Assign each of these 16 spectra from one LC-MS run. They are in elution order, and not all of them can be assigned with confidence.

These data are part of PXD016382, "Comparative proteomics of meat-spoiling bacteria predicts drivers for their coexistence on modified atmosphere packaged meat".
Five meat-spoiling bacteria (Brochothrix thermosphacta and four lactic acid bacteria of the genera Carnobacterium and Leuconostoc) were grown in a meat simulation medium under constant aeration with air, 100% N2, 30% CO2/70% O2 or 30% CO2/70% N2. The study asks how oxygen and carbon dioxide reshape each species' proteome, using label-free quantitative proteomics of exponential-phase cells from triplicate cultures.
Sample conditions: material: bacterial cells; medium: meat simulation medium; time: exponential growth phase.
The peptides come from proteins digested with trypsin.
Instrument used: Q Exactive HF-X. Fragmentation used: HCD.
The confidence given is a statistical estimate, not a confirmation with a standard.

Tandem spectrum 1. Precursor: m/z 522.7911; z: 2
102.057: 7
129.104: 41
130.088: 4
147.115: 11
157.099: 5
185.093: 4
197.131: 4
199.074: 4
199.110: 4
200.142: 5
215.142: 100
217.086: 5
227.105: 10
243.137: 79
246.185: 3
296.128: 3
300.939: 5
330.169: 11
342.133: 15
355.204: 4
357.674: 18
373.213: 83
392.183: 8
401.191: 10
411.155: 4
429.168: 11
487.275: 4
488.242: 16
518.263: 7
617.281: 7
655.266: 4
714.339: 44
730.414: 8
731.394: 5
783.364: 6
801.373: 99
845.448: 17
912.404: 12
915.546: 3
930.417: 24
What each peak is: [(518.263, "y4"), (730.414, "y6"), (845.448, "y7"), (487.275, "y8^2+"), (200.142, "b2"), (102.057, "E immonium")]
Proposed peptide: AKDLVVERD
Est. probability: 90%
Alternatives: none in contention
Modified residues: none
Error: +6.2 ppm
Likely co-fragmented peptide: IESPEDPEK (2+, m/z 522.26): y1 147.115, b2 243.137, b3 330.169, y3 373.213, y4 488.242, y5 617.281, y6 714.339, y7 801.373, y8 930.417

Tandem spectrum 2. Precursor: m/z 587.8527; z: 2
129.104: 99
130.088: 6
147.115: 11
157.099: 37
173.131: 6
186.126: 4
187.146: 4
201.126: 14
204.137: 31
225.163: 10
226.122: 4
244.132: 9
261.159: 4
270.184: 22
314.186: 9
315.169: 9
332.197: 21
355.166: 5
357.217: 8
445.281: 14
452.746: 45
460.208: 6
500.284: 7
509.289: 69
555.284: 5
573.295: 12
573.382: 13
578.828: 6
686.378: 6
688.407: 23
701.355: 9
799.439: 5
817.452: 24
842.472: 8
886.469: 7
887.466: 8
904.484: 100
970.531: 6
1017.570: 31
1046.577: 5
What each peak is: [(147.115, "y1"), (261.159, "y2"), (1046.577, "y10"), (500.284, "b5"), (129.104, "y1-18"), (130.088, "y1-17"), (244.132, "y2-17"), (357.217, "y3-17"), (578.828, "p-18^2+")]
Proposed peptide: KSANVSTLLNK
Est. probability: 90%
Alternatives: none in contention
Modified residues: none
Error: +16.3 ppm
Protein: Cell envelope-associated transcriptional attenuator LytR-CpsA-Psr, subfamily F2 (As in PMID19099556) (C122C_1542, A0A9Q3SVE4)
Location: 263-273

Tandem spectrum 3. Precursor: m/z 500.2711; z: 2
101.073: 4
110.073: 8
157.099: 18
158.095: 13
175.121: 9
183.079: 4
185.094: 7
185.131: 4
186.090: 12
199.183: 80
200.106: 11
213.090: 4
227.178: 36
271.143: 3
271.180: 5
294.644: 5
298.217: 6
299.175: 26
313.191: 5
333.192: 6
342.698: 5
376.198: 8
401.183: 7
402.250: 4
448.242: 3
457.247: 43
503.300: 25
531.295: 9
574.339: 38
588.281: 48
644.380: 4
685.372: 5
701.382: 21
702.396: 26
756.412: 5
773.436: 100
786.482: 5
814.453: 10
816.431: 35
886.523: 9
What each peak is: [(175.121, "y1"), (376.198, "y3"), (588.281, "y5"), (294.644, "y5^2+"), (814.453, "y7"), (186.090, "b2"), (299.175, "b3"), (158.095, "a2"), (271.180, "a3")]
Proposed peptide: NALIPDNSR
Est. probability: 99%
Alternatives: none in contention
Modified residues: none
Error: +13.1 ppm
Likely co-fragmented peptide: IIAQAGLASR (2+, m/z 500.31): b2 227.178, b3 298.217, y3 333.192, y5 503.300, y6 574.339, y7 702.396, y8 773.436, y9 886.523

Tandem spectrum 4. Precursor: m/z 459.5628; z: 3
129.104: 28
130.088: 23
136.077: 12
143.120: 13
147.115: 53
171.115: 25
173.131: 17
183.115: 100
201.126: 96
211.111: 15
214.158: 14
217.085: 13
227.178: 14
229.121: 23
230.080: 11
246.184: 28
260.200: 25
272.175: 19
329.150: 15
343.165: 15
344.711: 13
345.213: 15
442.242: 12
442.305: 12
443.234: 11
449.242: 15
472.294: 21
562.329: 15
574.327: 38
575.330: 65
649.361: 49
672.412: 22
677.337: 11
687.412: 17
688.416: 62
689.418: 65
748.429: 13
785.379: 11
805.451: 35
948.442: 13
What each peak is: [(272.175, "y2"), (785.379, "y6"), (948.442, "y7"), (201.126, "b2"), (183.115, "b2-18"), (173.131, "a2"), (136.077, "Y immonium")]
Proposed peptide: LSEVYDNFHPR
Est. probability: 90%
Alternatives: none in contention
Modified residues: none
Error: +10.5 ppm

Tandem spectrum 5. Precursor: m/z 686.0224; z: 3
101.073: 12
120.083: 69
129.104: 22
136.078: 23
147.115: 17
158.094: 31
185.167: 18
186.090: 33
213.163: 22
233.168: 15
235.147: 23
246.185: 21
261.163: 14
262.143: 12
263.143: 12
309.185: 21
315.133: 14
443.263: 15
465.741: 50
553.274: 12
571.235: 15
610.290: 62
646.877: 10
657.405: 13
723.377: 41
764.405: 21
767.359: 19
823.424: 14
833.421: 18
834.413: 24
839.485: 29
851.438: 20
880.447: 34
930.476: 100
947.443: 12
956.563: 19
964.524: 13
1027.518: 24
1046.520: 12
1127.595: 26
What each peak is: [(833.421, "y8"), (930.476, "y9"), (465.741, "y9^2+"), (571.235, "b5"), (767.359, "b7"), (880.447, "b8"), (1027.518, "b9"), (158.094, "y1-17"), (120.083, "F immonium")]
Proposed peptide: NSHMTPVIFVPGSEATVNR
Est. probability: 90%
Alternatives: none in contention
Modified residues: none
Error: +12.0 ppm
Protein: Alpha/beta hydrolase (KII88_03340, A0AB35FYZ4)
Location: 41-59

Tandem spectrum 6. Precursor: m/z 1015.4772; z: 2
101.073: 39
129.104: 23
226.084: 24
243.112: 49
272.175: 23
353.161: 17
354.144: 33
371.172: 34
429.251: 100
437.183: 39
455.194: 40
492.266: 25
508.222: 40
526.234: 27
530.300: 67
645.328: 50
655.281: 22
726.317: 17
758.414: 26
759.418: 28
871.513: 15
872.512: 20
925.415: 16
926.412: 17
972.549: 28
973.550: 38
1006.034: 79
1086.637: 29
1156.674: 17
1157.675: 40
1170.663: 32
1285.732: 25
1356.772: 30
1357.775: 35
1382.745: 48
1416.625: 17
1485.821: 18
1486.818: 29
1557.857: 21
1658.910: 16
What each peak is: [(272.175, "y2"), (492.266, "y4"), (1416.625, "y12"), (726.317, "b7-17")]
Proposed peptide: LSQADVETDGFM[Oxidation]LDGYPR
Est. probability: 60%
Alternatives: none in contention

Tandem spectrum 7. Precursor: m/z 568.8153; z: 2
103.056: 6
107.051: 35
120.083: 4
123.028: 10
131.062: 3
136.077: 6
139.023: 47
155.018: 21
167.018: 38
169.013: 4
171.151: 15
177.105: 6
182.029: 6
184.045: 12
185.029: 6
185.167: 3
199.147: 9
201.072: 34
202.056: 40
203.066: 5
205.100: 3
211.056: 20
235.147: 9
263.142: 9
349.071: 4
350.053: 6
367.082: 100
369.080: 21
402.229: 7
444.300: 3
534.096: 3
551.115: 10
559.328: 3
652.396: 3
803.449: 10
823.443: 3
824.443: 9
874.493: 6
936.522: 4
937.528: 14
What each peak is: [(444.300, "y4"), (559.328, "y5"), (803.449, "y7"), (402.229, "y7^2+"), (874.493, "y8"), (263.142, "b2"), (235.147, "a2"), (120.083, "F immonium"), (136.077, "Y immonium")]
Proposed peptide: VYAPFDGIVR
Est. probability: 90%
Alternatives: none in contention
Modified residues: none
Error: +11.8 ppm

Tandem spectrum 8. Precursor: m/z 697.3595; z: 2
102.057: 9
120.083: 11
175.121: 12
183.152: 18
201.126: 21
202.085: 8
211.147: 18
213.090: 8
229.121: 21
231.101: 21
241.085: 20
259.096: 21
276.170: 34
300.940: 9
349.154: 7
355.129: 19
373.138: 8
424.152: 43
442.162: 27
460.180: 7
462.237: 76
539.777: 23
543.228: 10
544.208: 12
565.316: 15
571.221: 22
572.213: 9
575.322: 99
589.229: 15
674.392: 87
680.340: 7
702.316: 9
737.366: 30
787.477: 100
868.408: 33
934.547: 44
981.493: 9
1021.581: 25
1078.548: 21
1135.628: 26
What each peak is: [(175.121, "y1"), (276.170, "y2"), (462.237, "y4"), (575.322, "y5"), (674.392, "y6"), (787.477, "y7"), (934.547, "y8"), (1021.581, "y9"), (1135.628, "y10"), (259.096, "b2"), (373.138, "b3"), (241.085, "b2-18"), (355.129, "b3-18"), (442.162, "b4-18"), (589.229, "b5-18"), (702.316, "b6-18"), (102.057, "a1"), (231.101, "a2"), (202.085, "internal NS"), (349.154, "internal NSF"), (120.083, "F immonium")]
Proposed peptide: EENSFLVLGETR
Est. probability: 99%
Alternatives: none in contention
Modified residues: none
Error: +11.4 ppm
Protein: tRNA N6-adenosine threonylcarbamoyltransferase (tsaD, A0A9Q3SWW3)
Location: 147-158

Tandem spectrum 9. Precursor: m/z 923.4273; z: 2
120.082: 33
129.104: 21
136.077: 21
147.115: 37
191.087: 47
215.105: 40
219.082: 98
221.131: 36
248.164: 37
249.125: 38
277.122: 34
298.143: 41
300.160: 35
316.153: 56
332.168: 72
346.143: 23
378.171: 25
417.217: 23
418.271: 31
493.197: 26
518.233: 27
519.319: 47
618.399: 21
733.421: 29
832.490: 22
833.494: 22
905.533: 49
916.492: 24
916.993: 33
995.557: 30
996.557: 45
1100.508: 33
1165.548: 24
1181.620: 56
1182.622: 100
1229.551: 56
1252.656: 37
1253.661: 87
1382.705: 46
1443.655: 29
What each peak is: [(147.115, "y1"), (1100.508, "y9"), (1229.551, "y10"), (1443.655, "y12"), (219.082, "b2"), (332.168, "b3"), (518.233, "b5"), (129.104, "y1-18"), (1165.548, "y10-64"), (191.087, "a2"), (300.160, "internal LAD"), (120.082, "F immonium")]
Proposed peptide: SMLADVEDSM[Oxidation]TENFIK
Est. probability: 90%
Alternatives: none in contention
Modified residues: oxidation on M10
Error: +12.4 ppm

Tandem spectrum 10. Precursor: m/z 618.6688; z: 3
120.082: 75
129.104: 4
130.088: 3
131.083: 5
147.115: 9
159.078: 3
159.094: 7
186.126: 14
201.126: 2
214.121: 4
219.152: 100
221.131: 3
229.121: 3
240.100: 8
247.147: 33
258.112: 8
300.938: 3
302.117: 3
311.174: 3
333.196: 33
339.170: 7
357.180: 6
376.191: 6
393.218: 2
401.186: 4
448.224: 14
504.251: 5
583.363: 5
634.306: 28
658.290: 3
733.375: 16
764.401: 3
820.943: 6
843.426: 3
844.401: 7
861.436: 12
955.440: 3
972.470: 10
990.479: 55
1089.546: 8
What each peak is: [(147.115, "y1"), (764.401, "y13^2+"), (820.943, "y14^2+"), (214.121, "b2"), (129.104, "y1-18"), (130.088, "y1-17"), (186.126, "a2")]
Proposed peptide: NVLSYSDDKIMSQLIK
Est. probability: 60%
Alternatives: none in contention

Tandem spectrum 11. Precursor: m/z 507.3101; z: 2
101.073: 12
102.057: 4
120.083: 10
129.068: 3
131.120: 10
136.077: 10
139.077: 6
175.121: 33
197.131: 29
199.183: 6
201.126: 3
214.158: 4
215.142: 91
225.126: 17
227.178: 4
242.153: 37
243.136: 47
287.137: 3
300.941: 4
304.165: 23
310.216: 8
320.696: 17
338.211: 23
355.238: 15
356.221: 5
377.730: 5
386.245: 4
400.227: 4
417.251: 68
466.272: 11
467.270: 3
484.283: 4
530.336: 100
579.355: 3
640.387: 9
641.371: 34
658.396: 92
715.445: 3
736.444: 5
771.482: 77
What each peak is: [(175.121, "y1"), (304.165, "y2"), (417.251, "y3"), (530.336, "y4"), (658.396, "y5"), (771.482, "y6"), (386.245, "y6^2+"), (243.136, "b2"), (356.221, "b3"), (484.283, "b4"), (287.137, "y2-17"), (400.227, "y3-17"), (640.387, "y5-18"), (641.371, "y5-17"), (320.696, "y5-18^2+"), (377.730, "y6-17^2+"), (225.126, "b2-18"), (338.211, "b3-18"), (466.272, "b4-18"), (579.355, "b5-18"), (102.057, "a1"), (215.142, "a2"), (199.183, "internal LL-28"), (214.158, "internal LQ-28"), (227.178, "internal LL"), (242.153, "internal LQ"), (355.238, "internal LLQ"), (101.073, "Q immonium")]
Proposed peptide: ELLQILER
Est. probability: 99%
Alternatives: none in contention
Modified residues: none
Error: +13.8 ppm

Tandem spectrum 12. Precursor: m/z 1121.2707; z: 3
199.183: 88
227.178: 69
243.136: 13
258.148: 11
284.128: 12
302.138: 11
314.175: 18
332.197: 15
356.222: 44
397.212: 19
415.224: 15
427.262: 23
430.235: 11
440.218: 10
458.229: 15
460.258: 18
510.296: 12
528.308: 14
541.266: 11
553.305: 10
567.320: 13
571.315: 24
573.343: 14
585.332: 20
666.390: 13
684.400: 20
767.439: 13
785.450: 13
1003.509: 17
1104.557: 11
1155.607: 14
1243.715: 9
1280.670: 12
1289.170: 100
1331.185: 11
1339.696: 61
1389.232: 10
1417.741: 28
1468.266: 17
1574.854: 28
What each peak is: [(332.197, "y3"), (460.258, "y4"), (573.343, "y5"), (1574.854, "y13"), (1155.607, "y19^2+"), (1289.170, "y22^2+"), (1339.696, "y23^2+"), (1389.232, "y24^2+"), (1417.741, "y25^2+"), (1468.266, "y26^2+"), (227.178, "b2"), (356.222, "b3"), (427.262, "b4"), (528.308, "b5"), (585.332, "b6"), (684.400, "b7"), (785.450, "b8"), (1280.670, "y22-17^2+"), (1331.185, "y23-17^2+"), (510.296, "b5-18"), (567.320, "b6-18"), (666.390, "b7-18"), (767.439, "b8-18"), (199.183, "a2"), (243.136, "internal IE"), (258.148, "internal TGV"), (284.128, "internal EAT-18"), (302.138, "internal EAT"), (314.175, "internal IEA"), (415.224, "internal IEAT")]
Proposed peptide: IIEATGVTPAVNQNEIHPYWIQNSLLQANK
Est. probability: 90%
Alternatives: none in contention
Modified residues: none
Error: +13.0 ppm

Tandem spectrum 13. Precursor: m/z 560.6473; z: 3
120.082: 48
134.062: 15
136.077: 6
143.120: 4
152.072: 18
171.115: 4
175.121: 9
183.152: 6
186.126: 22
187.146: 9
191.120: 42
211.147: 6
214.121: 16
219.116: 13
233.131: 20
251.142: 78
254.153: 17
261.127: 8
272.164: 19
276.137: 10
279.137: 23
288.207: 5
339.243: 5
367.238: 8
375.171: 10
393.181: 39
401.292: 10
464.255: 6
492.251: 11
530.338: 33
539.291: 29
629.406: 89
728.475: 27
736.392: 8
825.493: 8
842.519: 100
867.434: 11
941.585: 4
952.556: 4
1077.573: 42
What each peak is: [(736.392, "y7"), (867.434, "y8"), (1077.573, "y10"), (539.291, "y10^2+"), (219.116, "b2"), (276.137, "b3"), (191.120, "a2"), (254.153, "internal GLT-18"), (272.164, "internal GLT"), (120.082, "F immonium")]
Proposed peptide: AFGLTIPLMTDSTGKK
Est. probability: 90%
Alternatives: none in contention
Modified residues: none
Error: +14.1 ppm

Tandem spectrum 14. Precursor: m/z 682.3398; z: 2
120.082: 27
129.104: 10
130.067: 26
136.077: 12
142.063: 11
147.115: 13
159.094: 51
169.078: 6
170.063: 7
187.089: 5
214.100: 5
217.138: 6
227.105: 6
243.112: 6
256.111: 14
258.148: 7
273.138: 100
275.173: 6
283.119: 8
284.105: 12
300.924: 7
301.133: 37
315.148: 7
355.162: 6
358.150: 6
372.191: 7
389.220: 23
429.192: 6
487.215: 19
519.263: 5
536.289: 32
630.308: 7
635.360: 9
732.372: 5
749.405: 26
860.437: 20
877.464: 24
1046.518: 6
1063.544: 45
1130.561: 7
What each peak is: [(147.115, "y1"), (275.173, "y2"), (389.220, "y3"), (536.289, "y4"), (635.360, "y5"), (749.405, "y6"), (877.464, "y7"), (1063.544, "y8"), (301.133, "b2"), (487.215, "b3"), (129.104, "y1-18"), (258.148, "y2-17"), (372.191, "y3-17"), (519.263, "y4-17"), (732.372, "y6-17"), (860.437, "y7-17"), (1046.518, "y8-17"), (283.119, "b2-18"), (284.105, "b2-17"), (273.138, "a2"), (243.112, "internal QN"), (315.148, "internal WQ"), (429.192, "internal WQN"), (120.082, "F immonium"), (159.094, "W immonium")]
Proposed peptide: NWWQNVFNQK
Est. probability: 99%
Alternatives: none in contention
Modified residues: none
Error: +13.3 ppm

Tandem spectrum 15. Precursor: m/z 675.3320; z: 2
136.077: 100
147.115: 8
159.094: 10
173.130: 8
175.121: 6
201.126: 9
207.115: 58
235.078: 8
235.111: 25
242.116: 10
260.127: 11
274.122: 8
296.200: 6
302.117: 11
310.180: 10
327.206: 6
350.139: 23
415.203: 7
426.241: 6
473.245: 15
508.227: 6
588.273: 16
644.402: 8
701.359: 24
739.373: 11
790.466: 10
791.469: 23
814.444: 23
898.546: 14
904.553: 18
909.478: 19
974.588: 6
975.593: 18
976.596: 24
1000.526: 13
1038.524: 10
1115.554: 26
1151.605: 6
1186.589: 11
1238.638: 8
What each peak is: [(147.115, "y1"), (310.180, "y2"), (473.245, "y3"), (588.273, "y4"), (701.359, "y5"), (814.444, "y6"), (1000.526, "y7"), (1115.554, "y8"), (1186.589, "y9"), (235.111, "b2"), (350.139, "b3"), (207.115, "a2"), (274.122, "internal DW-28"), (302.117, "internal DW"), (415.203, "internal DWL"), (136.077, "Y immonium"), (159.094, "W immonium")]
Proposed peptide: YADWLLDYYK
Est. probability: 99%
Alternatives: none in contention
Modified residues: none
Error: +11.5 ppm

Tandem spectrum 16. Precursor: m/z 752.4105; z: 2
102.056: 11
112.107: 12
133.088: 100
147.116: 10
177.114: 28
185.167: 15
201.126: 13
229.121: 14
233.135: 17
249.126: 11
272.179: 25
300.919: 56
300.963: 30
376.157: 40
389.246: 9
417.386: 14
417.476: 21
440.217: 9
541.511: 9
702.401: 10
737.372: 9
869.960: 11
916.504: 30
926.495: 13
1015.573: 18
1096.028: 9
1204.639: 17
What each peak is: [(147.116, "y1"), (702.401, "y6"), (916.504, "y8"), (1015.573, "y9"), (229.121, "b2"), (376.157, "b3"), (201.126, "a2"), (102.056, "E immonium")]
Proposed peptide: DIM[Oxidation]LVDVAEELIK
Est. probability: 90%
Alternatives: none in contention
Modified residues: oxidation on M3
Error: +10.8 ppm